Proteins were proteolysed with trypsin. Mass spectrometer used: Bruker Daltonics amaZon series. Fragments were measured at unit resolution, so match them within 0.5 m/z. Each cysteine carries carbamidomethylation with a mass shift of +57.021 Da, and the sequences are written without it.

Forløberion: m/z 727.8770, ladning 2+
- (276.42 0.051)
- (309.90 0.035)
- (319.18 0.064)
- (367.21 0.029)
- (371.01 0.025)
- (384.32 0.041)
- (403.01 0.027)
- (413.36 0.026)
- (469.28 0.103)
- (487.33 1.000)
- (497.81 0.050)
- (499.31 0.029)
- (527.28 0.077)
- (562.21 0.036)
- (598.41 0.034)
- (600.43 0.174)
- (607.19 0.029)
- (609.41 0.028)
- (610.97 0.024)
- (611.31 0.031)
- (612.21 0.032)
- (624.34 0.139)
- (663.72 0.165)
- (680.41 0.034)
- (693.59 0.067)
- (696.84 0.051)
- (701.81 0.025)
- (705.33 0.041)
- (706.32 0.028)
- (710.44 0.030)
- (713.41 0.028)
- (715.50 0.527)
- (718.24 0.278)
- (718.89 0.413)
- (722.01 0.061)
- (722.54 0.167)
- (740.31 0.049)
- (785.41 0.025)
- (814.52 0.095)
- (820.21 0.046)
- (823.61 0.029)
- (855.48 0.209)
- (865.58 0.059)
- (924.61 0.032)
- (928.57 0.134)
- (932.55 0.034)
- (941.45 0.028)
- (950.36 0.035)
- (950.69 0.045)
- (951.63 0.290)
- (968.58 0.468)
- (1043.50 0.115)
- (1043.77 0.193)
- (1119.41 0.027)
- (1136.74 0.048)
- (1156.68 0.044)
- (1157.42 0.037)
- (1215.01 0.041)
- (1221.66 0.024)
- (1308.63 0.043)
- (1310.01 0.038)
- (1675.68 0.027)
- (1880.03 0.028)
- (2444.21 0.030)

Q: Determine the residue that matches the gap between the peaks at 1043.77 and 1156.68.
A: Gap: 112.91 | Match: leucine or isoleucine (L/I) | Residue mass: 113.08

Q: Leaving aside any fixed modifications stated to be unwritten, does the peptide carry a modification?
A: No modification to report.

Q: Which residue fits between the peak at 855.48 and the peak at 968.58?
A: A residue mass of 113.08, that of leucine or isoleucine (L/I), matches the observed gap of 113.10.

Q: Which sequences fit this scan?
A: AGIGLDNVDIPAATK (almost certain, 99%)

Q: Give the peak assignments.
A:
mz,ion
487.33,y5
715.50,y7
968.58,b10
718.89,p-18^2
951.63,b10-17
855.48,b9
1043.77,y10
600.43,y6
722.54,b8-18
663.72,y13^2
624.34,b7-17
928.57,y9
469.28,y5-18
814.52,y8
527.28,b6
319.18,y3
740.31,b8
1136.74,b12
1156.68,y11
1308.63,b14
384.32,a5
598.41,y12-18^2
499.31,a6

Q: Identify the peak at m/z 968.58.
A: The ion at m/z 968.58 is b10, corresponding to the first 10 residues (AGIGLDNVDI), charge 1+.

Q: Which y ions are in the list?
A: y3, y5, y6, y7, y8, y9, y10, y11 and y13.

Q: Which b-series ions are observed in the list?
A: b6, b8, b9, b10, b12 and b14.